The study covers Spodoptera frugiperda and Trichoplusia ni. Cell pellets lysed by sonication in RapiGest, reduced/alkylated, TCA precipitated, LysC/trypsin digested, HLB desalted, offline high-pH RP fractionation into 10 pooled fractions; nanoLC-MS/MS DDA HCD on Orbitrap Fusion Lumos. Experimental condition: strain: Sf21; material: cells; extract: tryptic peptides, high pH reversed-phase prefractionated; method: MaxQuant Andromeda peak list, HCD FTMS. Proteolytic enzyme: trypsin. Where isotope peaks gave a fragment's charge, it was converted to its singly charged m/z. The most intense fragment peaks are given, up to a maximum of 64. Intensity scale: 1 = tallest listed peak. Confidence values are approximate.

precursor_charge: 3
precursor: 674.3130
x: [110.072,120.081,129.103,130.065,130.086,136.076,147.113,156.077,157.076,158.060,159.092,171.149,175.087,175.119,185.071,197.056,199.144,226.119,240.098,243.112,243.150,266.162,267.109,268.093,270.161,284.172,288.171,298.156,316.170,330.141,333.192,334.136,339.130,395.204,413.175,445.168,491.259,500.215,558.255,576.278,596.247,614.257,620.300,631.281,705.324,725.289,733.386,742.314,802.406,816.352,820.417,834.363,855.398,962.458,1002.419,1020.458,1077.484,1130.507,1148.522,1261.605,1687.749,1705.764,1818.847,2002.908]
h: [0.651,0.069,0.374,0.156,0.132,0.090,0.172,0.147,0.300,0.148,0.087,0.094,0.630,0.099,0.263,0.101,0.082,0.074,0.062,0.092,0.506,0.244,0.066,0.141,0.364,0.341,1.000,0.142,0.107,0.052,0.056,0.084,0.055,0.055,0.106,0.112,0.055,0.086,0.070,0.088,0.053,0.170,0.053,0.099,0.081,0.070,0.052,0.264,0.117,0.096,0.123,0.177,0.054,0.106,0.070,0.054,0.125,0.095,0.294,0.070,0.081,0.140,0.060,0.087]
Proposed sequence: W[Oxidation]LDSNQLADKEEYEHK (high)
Modifications: oxidation on W1
Formula: C88H129N23O32
Calculated monoisotopic mass: 2019.9174 Da
Share of listed intensity explained: 60%
Bond coverage: 11 of 15
Measured neutral mass: 2019.917 Da
Stretches of unproven order: D3-Q6, Y13-E14
Assignments:
* 110.072 = imm. H
* 129.103 = y1-H2O
* 130.086 = y1-NH3
* 136.076 = imm. Y
* 147.113 = y1
* 159.092 = imm. W
* 175.087 = a1
* 266.162 = y2-H2O
* 267.109 = internal-EH
* 284.172 = y2
* 288.171 = a2
* 298.156 = b2-H2O
* 330.141 = internal-SNQ
* 395.204 = y3-H2O
* 445.168 = internal-DSNQ
* 500.215 = b4-H2O
* 576.278 = y4
* 614.257 = b5-H2O
* 705.324 = y5
* 742.314 = b6-H2O
* 816.352 = y6-H2O
* 834.363 = y6
* 855.398 = b7-H2O
* 962.458 = y7
* 1077.484 = y8
* 1130.507 = y9-H2O
* 1148.522 = y9
* 1261.605 = y10
* 1687.749 = y14-H2O
* 1705.764 = y14
* 1818.847 = y15